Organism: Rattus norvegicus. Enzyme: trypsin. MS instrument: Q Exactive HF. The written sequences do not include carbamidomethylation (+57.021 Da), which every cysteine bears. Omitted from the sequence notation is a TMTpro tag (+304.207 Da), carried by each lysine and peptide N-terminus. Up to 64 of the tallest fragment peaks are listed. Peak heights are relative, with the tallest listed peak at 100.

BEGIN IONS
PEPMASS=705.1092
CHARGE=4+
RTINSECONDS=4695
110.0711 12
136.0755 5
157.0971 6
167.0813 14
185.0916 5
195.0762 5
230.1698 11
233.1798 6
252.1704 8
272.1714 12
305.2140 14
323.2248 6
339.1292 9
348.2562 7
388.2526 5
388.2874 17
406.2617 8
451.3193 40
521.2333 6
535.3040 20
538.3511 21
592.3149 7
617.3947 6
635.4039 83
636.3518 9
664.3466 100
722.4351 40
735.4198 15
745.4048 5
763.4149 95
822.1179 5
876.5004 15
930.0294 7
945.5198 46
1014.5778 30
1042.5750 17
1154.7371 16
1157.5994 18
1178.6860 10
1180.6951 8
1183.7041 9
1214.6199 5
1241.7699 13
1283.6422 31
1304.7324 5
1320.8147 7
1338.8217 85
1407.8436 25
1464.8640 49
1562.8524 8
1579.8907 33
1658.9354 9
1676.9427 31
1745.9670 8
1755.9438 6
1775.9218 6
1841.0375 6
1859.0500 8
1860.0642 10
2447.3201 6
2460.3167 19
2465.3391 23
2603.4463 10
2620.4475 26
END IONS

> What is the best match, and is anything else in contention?
TEEVLS[+79.9663]PDGS[+79.9663]PSKSPSK [firm, 98%]

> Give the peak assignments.
ion	m/z
b3	664.35
b4	763.41
y7	1338.82
y3	635.40
y9-98	1464.86
b6-98	945.52
y1	451.32
y4	722.44
y10-98	1579.89
y11-98	1676.94
y8-98	1407.84
y2	538.35
b2	535.30
b8-98	1157.60
b7-98	1042.58
y5	1154.74
b5	876.50
a4	735.42
whole tag	305.21
PS-18 internal	167.08
y6	1241.77
a3	636.35
b1	406.26
y9	1562.85
y7-18	1320.81
y11^3	592.31
PS-28 internal	157.10
y3-18	617.39
PS internal	185.09
b4-18	745.40
b9-98	1214.62

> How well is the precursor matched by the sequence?
+0.3 ppm, based on a calculated m/z of 705.1090.

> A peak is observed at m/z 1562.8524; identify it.
m/z 1562.8524 is identified as y9, representing the last 9 residues (GSPSKSPSK), charge 1+.

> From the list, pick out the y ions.
y1, y2, y3, y4, y5, y6, y7, y9 and y11.

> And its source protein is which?
Gamma-adducin (Add3, Q62847), residues 667 to 683.